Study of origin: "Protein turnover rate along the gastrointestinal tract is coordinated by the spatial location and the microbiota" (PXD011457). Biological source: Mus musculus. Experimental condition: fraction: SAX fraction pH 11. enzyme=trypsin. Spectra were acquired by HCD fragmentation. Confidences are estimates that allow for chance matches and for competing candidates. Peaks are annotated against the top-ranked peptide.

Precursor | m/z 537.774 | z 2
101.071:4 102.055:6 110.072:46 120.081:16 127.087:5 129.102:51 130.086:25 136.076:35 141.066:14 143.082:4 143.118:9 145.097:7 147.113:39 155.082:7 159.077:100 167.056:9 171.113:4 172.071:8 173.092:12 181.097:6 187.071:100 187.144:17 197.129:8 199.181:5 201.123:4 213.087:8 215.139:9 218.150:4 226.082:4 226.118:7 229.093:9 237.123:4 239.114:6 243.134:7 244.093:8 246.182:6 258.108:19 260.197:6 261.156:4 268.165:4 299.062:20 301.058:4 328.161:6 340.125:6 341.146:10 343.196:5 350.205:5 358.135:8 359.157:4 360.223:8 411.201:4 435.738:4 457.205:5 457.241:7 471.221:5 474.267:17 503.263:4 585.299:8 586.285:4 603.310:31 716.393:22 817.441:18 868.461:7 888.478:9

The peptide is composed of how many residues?
10 residues.

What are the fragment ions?
imm. E: 102.055
y1-H2O: 129.102
y1-NH3: 130.086
int AA: 143.082
int AT-CO: 145.097
y1: 147.113
int AT-H2O: 155.082
a2: 159.077
int AT: 173.092
b2: 187.071
int TL-CO: 187.144
int TL-H2O: 197.129
int TL: 215.139
int EN-H2O: 226.082
int NN: 229.093
int LE: 243.134
int EN: 244.093
y2: 246.182
b3: 258.108
int NNV: 328.161
int ENN-H2O: 340.125
b4-H2O: 341.146
y3-NH3: 343.196
int ENN: 358.135
b4: 359.157
y3: 360.223
y8-H2O++: 435.738
int ENNV: 457.205
y4-NH3: 457.241
int LENN: 471.221
y4: 474.267
y5-H2O: 585.299
y5-NH3: 586.285
y5: 603.310
y6: 716.393
y7: 817.441
y8: 888.478

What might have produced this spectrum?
{"DAATLENNVK": "99%"}

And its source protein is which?
FAD-dependent oxidoreductase domain-containing protein 1 (Foxred1, Q3TQB2), residues 168 to 177.